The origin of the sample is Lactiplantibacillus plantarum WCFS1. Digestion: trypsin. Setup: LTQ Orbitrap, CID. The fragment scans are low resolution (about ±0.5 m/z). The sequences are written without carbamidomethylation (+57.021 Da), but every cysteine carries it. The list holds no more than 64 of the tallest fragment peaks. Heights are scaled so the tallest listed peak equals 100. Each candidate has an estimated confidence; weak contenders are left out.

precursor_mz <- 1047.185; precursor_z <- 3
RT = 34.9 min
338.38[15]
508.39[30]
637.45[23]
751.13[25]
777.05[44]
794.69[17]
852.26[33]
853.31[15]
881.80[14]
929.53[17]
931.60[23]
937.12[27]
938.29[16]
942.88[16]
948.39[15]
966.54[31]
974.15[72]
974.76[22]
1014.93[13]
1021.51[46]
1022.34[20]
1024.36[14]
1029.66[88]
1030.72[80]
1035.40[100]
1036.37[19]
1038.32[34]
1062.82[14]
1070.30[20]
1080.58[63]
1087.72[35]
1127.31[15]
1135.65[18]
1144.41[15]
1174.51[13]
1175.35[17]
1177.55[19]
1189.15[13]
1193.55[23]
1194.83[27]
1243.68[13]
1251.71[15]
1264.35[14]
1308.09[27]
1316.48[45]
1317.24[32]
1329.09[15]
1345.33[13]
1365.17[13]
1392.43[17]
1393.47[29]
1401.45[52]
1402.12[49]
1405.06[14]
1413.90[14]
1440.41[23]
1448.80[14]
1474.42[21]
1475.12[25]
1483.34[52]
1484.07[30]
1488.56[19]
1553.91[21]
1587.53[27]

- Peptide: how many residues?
  It has 29 residues.

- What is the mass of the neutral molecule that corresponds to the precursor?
  (m/z − 1.00728) × 3 = 3138.533 Da.

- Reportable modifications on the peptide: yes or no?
  None.

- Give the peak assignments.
  338.38	y2 +YR
508.39	y4 +GL
637.45	y5 +E
852.26	y7 +TN
966.54	y8 +N
1080.58	y9 +N
1193.55	y10 +L
1264.35	y11 +A
777.05	y14++ +SSN
1365.17	y25++
1413.90	y26++ +P
942.88	y26+++
1488.56	b14
881.80	b17++ +VSS
974.15	b19++ +NA
1087.72	b21++ +LN
1144.41	b22++ +N
1316.48	b25++ +TNE
1345.33	b26++ +G
1401.45	b27++ +L
1483.34	b28++ +Y
948.39	y8-H2O
929.53	b18-H2O++
1021.51	b20-H2O++
1474.42	b28-H2O++
751.13	y6 or y21-H2O+++
794.69	b15++ or y22+++
853.31	y7 isotope

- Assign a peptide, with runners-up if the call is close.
    AELPTMDISKSTDVVSSNALNNTNEGLYR (confidence 99%)